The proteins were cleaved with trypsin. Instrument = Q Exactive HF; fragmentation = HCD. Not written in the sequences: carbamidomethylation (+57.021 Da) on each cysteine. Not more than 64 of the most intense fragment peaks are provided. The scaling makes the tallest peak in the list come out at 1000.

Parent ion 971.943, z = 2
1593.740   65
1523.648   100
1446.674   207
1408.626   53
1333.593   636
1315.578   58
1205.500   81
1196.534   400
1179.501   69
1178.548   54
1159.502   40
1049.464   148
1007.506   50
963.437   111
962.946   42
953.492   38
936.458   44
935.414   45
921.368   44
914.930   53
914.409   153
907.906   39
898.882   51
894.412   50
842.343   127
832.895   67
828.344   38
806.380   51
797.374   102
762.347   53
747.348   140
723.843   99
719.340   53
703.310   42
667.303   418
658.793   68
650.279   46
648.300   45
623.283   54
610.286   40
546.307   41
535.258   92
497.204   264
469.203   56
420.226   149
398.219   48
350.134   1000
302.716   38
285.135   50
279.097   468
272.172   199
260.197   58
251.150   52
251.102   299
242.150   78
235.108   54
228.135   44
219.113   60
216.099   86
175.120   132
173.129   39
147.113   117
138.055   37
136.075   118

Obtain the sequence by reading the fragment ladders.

Precursor neutral mass is 1941.871 Da (m/z 971.943, charge state 2+).

The y ladder begins at 19.018 (water plus a proton) and is read from the C-terminus:
y1 147.113: +128.095 = K
y2 260.197: +113.084 = L/I
y3 420.226: +160.029 = C(+57.02)
y4 535.258: +115.032 = D
y5 650.279: +115.021 = D
y6 806.380: +156.101 = R
y7 935.414: +129.034 = E
y8 1049.464: +114.050 = N
y9 1196.534: +147.070 = F
y10 1333.593: +137.059 = H
y11 1446.674: +113.081 = L/I
y12 1593.740: +147.066 = F
From the end of the y ladder to the whole peptide (MH+): 349.14 = a gap, perhaps W + Y

b series, reading in from the N-terminus, initial value a proton (1.007):
b2 279.097: +278.090 = a gap, perhaps D + Y, or F + M, or M + M(+15.99)
b3 350.134: +71.037 = A
b4 497.204: +147.070 = F
b5 610.286: +113.082 = L/I
b6 747.348: +137.062 = H
b7 894.412: +147.064 = F
b? 1408.626: +514.214 = a gap, not read here
b? 1523.648: +115.022 = D
From the final b ion to the full peptide (MH+, water subtracted): 401.22 = a gap, not read here

These steps get as far as [278.090 Da]AFLHFNERDDCLK, leaving the gaps open. Each L may be isoleucine.

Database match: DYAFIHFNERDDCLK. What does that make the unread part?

- DY: calculated 278.090, observed 278.090
Peptide mass: 1941.868 Da (calculated).

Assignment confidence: high, 99%
What each peak is: 136.08: Y immonium, 147.11: y1, 219.11: AF internal, 235.11: YA internal, 251.10: a2, 251.15: IH internal, 260.20: y2, 279.10: b2, 285.14: HF internal, 350.13: b3, 398.22: FIH internal, 420.23: y3, 469.20: a4, 497.20: b4, 535.26: y4, 610.29: b5, 650.28: y5, 658.79: y10-NH3²⁺, 667.30: y10²⁺, 723.84: y11²⁺, 747.35: b6, 797.37: y12²⁺, 806.38: y6, 832.90: y13²⁺, 842.34: b13²⁺, 894.41: b7, 898.88: b14²⁺, 935.41: y7, 962.95: prec-H2O²⁺, 963.44: prec-NH3²⁺, 1049.46: y8, 1179.50: y9-NH3, 1196.53: y9, 1315.58: y10-H2O, 1333.59: y10, 1408.63: b11, 1446.67: y11, 1523.65: b12, 1593.74: y12